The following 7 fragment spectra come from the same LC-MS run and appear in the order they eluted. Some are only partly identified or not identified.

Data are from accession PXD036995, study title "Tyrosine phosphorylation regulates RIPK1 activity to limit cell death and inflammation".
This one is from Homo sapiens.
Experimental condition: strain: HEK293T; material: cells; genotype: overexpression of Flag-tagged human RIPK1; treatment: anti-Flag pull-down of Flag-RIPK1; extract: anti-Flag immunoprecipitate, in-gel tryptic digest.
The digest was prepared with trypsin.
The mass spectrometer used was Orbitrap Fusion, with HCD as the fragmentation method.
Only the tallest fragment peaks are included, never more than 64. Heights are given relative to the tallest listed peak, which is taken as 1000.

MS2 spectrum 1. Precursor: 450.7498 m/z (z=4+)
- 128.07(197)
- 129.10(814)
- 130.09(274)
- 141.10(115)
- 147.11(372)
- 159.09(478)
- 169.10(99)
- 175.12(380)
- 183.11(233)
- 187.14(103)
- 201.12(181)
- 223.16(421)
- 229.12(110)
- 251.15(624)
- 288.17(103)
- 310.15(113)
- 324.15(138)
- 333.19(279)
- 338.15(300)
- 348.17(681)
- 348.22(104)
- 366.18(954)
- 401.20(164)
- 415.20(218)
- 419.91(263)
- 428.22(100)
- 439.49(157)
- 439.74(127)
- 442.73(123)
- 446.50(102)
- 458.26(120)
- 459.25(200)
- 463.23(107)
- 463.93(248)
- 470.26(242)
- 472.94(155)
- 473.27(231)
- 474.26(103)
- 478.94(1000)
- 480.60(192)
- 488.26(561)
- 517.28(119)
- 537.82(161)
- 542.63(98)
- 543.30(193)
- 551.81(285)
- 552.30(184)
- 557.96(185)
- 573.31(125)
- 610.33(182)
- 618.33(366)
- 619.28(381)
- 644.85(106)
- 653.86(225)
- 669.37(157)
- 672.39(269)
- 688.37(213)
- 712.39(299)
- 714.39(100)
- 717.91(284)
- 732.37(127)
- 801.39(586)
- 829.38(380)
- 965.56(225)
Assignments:
| m/z | ion |
|---|---|
| 147.11 | y1 +K |
| 333.19 | y2 +W |
| 470.26 | y3 +H |
| 712.39 | y5 +GK(cam) |
| 669.37 | y10^2 |
| 717.91 | y11^2 +P |
| 478.94 | y11^3 |
| 517.28 | y12^3 +D |
| 251.15 | b2 +HL |
| 366.18 | b3 +D |
| 463.23 | b4 +P |
| 488.26 | b8^2 |
| 573.31 | b10^2 +LG |
| 129.10 | y1-18 |
| 130.09 | y1-17 |
| 348.17 | b3-18 |
| 223.16 | a2 |
| 446.50 | precursor-17^4 |
| 201.12 | int(LD-28) |
| 229.12 | int(LD) |
| 324.15 | int(HW) |
| 610.33 | int(PIREN) |
| 159.09 | imm. W |
Best hit: HLDPIRENLGK(cam)HWK
Match probability: 0.65
Alternatives: HLDPIRENLGKH(cam)WK (prob. 0.10)
The doubt is over which residue is modified.

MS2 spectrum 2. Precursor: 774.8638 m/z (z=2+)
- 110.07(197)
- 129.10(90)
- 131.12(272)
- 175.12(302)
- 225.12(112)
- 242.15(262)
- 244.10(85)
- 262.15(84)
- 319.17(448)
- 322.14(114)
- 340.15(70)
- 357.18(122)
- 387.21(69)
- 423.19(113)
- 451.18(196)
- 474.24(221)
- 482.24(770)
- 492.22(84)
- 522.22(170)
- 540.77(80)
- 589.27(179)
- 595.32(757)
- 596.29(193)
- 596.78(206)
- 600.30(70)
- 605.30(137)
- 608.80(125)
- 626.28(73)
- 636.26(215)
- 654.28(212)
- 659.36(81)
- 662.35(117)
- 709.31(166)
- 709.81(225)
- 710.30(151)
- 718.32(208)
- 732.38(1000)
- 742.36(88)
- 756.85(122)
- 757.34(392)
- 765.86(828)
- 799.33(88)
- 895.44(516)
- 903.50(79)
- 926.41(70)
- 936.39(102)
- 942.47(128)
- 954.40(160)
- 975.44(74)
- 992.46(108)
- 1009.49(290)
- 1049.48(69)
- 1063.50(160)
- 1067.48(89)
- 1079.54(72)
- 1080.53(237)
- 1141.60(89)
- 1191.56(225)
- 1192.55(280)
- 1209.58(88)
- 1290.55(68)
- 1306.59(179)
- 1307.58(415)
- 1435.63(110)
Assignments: none made
Best hit: unknown

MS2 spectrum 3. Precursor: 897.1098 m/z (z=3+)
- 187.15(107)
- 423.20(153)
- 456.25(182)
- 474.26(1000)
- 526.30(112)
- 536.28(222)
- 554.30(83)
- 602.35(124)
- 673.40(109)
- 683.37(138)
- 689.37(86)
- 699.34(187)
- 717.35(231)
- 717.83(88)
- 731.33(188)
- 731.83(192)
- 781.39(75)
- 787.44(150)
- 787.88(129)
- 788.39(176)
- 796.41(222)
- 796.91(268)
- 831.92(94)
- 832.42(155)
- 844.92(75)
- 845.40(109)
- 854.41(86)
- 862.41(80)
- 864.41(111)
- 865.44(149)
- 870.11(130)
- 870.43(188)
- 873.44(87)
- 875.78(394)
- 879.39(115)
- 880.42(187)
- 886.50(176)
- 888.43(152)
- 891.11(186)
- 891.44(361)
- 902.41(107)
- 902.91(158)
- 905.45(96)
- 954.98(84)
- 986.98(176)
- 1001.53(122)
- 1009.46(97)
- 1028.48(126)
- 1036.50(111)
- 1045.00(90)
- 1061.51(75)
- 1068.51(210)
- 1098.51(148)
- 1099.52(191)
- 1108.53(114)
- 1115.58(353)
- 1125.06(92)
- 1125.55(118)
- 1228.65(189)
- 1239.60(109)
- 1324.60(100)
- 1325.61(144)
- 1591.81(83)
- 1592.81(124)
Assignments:
| m/z | ion |
|---|---|
| 474.26 | y4 |
| 602.35 | y5 +K |
| 673.40 | y6 +A |
| 787.44 | y7 +N |
| 886.50 | y8 +V |
| 1001.53 | y9 +D |
| 1115.58 | y10 +N |
| 1228.65 | y11 +L |
| 683.37 | y12^2 +H |
| 1591.81 | y14 +PE |
| 796.41 | y14^2 |
| 831.92 | y15^2 +A |
| 905.45 | y16^2 +M(ox) |
| 986.98 | y17^2 +Y |
| 1068.51 | y18^2 +Y |
| 1125.06 | y19^2 +L |
| 554.30 | b6 |
| 717.35 | b7 +Y |
| 880.42 | b8 +Y |
| 1098.51 | b10 +M(ox)A |
| 1324.60 | b12 +PE |
| 731.33 | b13^2 +H |
| 787.88 | b14^2 +L |
| 902.41 | b16^2 +ND |
| 1108.53 | b20^2 |
| 456.25 | y4-18 |
| 954.98 | y17-64^2 |
| 423.20 | b5-18 |
| 536.28 | b6-18 |
| 699.34 | b7-18 |
| 862.41 | b8-18 |
| 1009.46 | b9-18 |
| 1099.52 | b20-18^2 |
| 526.30 | a6 |
| 689.37 | a7 |
| 875.78 | precursor-64^3 |
| 891.11 | precursor-18^3 |
| 891.44 | precursor-17^3 |
| 731.83 | b13^2 isotope |
| 788.39 | b14^2 isotope |
| 796.91 | y14^2 isotope |
| 832.42 | y15^2 isotope |
| 902.91 | b16^2 isotope |
| 1325.61 | b12 isotope |
| 1592.81 | y14 isotope |
Best hit: KN(-nh3)GGTLYYM(ox)APEHLNDVNAKPTEK
Match probability: 0.70
Alternatives: nothing close

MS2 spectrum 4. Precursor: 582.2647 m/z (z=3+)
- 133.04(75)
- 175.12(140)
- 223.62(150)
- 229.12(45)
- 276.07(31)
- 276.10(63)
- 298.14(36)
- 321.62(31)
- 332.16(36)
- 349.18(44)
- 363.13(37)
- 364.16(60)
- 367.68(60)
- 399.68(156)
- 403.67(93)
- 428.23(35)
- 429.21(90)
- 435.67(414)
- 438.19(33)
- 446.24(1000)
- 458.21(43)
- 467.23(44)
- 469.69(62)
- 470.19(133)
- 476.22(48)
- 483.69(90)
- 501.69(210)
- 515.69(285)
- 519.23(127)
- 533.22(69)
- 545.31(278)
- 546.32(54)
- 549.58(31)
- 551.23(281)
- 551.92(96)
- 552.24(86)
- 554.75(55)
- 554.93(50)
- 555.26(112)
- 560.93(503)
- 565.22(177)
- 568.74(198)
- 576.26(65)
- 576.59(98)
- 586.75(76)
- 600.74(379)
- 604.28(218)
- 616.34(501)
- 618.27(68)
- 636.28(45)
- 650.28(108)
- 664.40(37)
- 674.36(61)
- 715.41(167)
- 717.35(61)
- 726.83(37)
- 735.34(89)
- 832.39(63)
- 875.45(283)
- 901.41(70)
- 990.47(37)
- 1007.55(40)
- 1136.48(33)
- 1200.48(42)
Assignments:
| m/z | ion |
|---|---|
| 175.12 | y1 +R |
| 349.18 | y3 +SS |
| 446.24 | y4 +P |
| 223.62 | y4^2 |
| 545.31 | y5 +V |
| 616.34 | y6 +A |
| 715.41 | y7 +V |
| 875.45 | y8 +C(cam) |
| 735.34 | y13^2 |
| 276.10 | b2 +M(ox)Q |
| 363.13 | b3 +S |
| 476.22 | b4 +L |
| 604.28 | b5 +Q |
| 1200.48 | b10 |
| 332.16 | y3-17 |
| 428.23 | y4-18 |
| 429.21 | y4-17 |
| 726.83 | y13-17^2 |
| 458.21 | b4-18 |
| 1136.48 | b10-64 |
| 560.93 | precursor-64^3 |
| 576.26 | precursor-18^3 |
| 576.59 | precursor-17^3 |
| 133.04 | imm. C(cam) |
Best hit: M(ox)QSLQLDC(cam)VAVPSSR plus a calcium ion in place of two protons (+37.947 Da), site not determined
Match probability: 0.90
Alternatives: nothing close

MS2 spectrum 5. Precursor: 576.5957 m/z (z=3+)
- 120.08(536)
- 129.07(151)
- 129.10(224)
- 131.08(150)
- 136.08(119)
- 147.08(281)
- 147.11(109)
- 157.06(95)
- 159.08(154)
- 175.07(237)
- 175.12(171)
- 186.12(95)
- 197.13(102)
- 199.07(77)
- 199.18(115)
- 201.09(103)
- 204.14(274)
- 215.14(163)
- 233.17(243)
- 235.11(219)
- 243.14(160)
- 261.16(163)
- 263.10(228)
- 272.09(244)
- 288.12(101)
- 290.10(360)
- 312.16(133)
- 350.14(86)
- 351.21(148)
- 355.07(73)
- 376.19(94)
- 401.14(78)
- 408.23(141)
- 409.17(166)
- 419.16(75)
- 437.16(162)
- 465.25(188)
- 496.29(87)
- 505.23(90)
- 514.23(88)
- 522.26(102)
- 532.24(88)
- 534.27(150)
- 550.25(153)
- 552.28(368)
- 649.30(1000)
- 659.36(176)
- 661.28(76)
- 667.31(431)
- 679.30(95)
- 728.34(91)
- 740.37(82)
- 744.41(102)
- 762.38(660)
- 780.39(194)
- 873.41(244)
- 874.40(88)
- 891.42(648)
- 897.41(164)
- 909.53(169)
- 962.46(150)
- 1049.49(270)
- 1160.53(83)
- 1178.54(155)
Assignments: none made
Best hit: not identified

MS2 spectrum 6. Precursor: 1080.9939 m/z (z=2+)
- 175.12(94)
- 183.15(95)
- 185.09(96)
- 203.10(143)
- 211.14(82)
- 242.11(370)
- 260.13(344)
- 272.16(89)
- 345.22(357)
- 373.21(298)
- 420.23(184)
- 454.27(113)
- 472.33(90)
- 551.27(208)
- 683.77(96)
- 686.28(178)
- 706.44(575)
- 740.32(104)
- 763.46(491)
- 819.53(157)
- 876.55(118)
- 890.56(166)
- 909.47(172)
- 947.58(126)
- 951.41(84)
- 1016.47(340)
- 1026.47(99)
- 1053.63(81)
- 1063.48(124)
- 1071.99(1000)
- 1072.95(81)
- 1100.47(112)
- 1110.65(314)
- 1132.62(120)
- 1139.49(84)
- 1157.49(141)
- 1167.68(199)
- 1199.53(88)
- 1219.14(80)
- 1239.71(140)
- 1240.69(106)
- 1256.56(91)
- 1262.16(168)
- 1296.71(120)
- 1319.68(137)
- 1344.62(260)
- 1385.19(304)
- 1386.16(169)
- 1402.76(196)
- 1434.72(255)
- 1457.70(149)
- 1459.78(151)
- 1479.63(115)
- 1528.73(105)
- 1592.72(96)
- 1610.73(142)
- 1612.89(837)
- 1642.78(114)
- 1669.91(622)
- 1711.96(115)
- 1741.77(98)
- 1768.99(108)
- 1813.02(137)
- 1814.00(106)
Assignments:
| m/z | ion |
|---|---|
| 420.23 | y3 +C(cam)IK |
| 551.27 | y4 +M |
| 1344.62 | y10 |
| 1457.70 | y11 +I |
| 1528.73 | y12 +A |
| 1642.78 | y13 +N |
| 1016.47 | y16^2 +PYE |
| 1610.73 | b13 |
| 1741.77 | b14 +M |
| 686.28 | b6-18 |
| 1479.63 | b12-18 |
| 1592.72 | b13-18 |
| 1071.99 | precursor-18^2 |
Best hit: EPYENAIC(cam)EQQLIMC(cam)IK plus a sodium ion in place of a proton (+21.982 Da), site not determined
Match probability: 0.40
Alternatives: nothing close

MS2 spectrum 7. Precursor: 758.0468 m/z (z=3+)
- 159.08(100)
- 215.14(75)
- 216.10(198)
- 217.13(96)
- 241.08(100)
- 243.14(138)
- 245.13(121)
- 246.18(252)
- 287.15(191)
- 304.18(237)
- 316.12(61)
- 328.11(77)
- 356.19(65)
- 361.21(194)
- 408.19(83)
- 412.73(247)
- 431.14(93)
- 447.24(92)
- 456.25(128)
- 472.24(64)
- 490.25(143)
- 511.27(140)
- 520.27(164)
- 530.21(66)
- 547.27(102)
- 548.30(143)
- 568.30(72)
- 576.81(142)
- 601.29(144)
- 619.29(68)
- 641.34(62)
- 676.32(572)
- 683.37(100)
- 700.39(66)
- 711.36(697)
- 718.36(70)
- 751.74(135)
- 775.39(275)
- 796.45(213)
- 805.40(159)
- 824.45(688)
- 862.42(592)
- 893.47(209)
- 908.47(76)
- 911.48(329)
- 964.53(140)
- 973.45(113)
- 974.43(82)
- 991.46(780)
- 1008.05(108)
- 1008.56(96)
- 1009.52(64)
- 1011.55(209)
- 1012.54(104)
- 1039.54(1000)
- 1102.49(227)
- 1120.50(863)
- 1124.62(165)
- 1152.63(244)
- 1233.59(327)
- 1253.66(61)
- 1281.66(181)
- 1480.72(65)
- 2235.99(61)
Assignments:
| m/z | ion |
|---|---|
| 246.18 | y2 +VK |
| 361.21 | y3 +D |
| 490.25 | y4 +E |
| 619.29 | y5 +E |
| 718.36 | y6 +V |
| 805.40 | y7 +S |
| 991.46 | y8 +E(cam) |
| 1120.50 | y9 +E |
| 1233.59 | y10 +L |
| 304.18 | b2 +FR |
| 548.30 | b4 +PF |
| 711.36 | b5 +Y |
| 356.19 | b5^2 |
| 824.45 | b6 +L |
| 412.73 | b6^2 |
| 911.48 | b7 +S |
| 456.25 | b7^2 |
| 1039.54 | b8 +Q |
| 520.27 | b8^2 |
| 1152.63 | b9 +L |
| 576.81 | b9^2 |
| 1281.66 | b10 +E |
| 641.34 | b10^2 |
| 472.24 | y4-18 |
| 601.29 | y5-18 |
| 973.45 | y8-18 |
| 974.43 | y8-17 |
| 1102.49 | y9-18 |
| 287.15 | b2-17 |
| 893.47 | b7-18 |
| 447.24 | b7-18^2 |
| 511.27 | b8-18^2 |
| 568.30 | b9-17^2 |
| 683.37 | a5 |
| 796.45 | a6 |
| 1011.55 | a8 |
| 1124.62 | a9 |
| 215.14 | int(LE-28) |
| 216.10 | int(SQ) |
| 217.13 | int(PF-28) |
| 243.14 | int(LE) |
| 245.13 | int(PF) |
| 316.12 | int(EE(cam)) |
| 408.19 | int(PFY) |
Best hit: FRPFYLSQLEE(cam)SVEEDVK
Match probability: 0.45
Alternatives: FRPFYLSQLEESVE(cam)EDVK (prob. 0.25)
The doubt is over which residue is modified.